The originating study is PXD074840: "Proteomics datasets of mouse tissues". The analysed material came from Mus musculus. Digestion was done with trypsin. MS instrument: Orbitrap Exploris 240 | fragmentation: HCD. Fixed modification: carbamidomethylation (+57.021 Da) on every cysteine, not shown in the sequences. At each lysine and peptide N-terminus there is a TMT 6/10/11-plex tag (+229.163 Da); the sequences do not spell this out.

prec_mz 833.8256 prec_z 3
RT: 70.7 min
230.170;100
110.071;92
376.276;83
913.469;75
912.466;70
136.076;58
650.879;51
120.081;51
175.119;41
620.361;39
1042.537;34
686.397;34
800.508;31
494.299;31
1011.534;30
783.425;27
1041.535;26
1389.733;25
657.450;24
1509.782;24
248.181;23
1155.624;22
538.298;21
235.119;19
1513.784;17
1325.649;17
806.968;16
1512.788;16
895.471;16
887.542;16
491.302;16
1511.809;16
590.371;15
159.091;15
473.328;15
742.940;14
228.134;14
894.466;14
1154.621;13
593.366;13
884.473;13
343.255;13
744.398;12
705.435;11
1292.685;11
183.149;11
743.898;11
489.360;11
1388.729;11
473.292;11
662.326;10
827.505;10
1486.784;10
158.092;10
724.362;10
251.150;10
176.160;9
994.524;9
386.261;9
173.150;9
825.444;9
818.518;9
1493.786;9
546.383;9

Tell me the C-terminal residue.
Lysine (K).

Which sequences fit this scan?
  DGLKDVVDALQSPLVDK, 99%

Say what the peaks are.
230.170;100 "whole tag"
110.071;92 "none"
376.276;83 "y1"
913.469;75 "none"
912.466;70 "none"
136.076;58 "none"
650.879;51 "b8++"
120.081;51 "none"
175.119;41 "none"
620.361;39 "none"
1042.537;34 "none"
686.397;34 "b9++"
800.508;31 "y5"
494.299;31 "b5++"
1011.534;30 "none"
783.425;27 "none"
1041.535;26 "none"
1389.733;25 "none"
657.450;24 "none"
1509.782;24 "none"
248.181;23 "none"
1155.624;22 "none"
538.298;21 "none"
235.119;19 "none"
1513.784;17 "none"
1325.649;17 "none"
806.968;16 "b11++"
1512.788;16 "none"
895.471;16 "none"
887.542;16 "y6"
491.302;16 "y2"
1511.809;16 "none"
590.371;15 "y3"
159.091;15 "none"
473.328;15 "none"
742.940;14 "b10++"
228.134;14 "none"
894.466;14 "none"
1154.621;13 "none"
593.366;13 "b7++"
884.473;13 "none"
343.255;13 "none"
744.398;12 "none"
705.435;11 "none"
1292.685;11 "none"
183.149;11 "none"
743.898;11 "none"
489.360;11 "none"
1388.729;11 "none"
473.292;11 "y2-H2O"
662.326;10 "none"
827.505;10 "none"
1486.784;10 "none"
158.092;10 "none"
724.362;10 "none"
251.150;10 "none"
176.160;9 "none"
994.524;9 "none"
386.261;9 "none"
173.150;9 "none"
825.444;9 "none"
818.518;9 "none"
1493.786;9 "none"
546.383;9 "none"

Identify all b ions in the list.
b5, b7, b8, b9, b10 and b11.